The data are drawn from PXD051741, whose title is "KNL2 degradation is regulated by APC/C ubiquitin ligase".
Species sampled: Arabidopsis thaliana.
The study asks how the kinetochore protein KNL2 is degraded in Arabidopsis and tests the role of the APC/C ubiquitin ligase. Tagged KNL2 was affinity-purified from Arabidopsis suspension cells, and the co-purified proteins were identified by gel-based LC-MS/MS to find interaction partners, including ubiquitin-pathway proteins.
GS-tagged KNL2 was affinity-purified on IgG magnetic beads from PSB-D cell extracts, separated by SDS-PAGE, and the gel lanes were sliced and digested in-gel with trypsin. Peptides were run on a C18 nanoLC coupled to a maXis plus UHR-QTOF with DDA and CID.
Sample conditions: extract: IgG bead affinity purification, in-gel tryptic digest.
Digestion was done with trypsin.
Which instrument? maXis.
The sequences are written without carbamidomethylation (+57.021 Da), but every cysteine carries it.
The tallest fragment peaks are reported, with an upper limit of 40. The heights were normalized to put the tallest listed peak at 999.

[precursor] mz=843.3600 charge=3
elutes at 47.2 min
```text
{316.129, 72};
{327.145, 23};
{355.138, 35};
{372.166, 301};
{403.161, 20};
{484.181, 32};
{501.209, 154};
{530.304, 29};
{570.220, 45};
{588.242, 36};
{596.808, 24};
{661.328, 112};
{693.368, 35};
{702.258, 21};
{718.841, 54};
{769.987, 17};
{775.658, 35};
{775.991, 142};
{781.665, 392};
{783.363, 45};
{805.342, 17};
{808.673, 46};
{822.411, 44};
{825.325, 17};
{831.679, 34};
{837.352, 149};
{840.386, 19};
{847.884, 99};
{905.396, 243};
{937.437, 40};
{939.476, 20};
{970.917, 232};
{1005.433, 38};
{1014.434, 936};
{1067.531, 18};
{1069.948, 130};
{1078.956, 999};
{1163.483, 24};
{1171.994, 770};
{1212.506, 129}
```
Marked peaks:
530.304,y5
693.368,y6
822.411,y7
937.437,y8
596.808,y10++
661.328,y11++
718.841,y12++
783.363,y13++
847.884,y14++
905.396,y15++
970.917,y16++
1014.434,y17++
1078.956,y18++
1171.994,y19++
781.665,y19+++
805.342,y20+++
372.166,b3
501.209,b4
588.242,b5
1005.433,y17-H2O++
1069.948,y18-H2O++
1163.483,y19-NH3++
355.138,b3-NH3
484.181,b4-NH3
702.258,b6-NH3
837.352,prec-H2O+++
316.129,int WE
403.161,int WES
Proposed peptide: NAWESMDEEDERVDEYGLGQR
Match confidence: near certain
Lower-ranked matches: n/a
Formula: C104H154N30O42S
Matched intensity: 90%
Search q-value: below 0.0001
Protein: Coatomer subunit gamma (At4g34450, Q0WW26)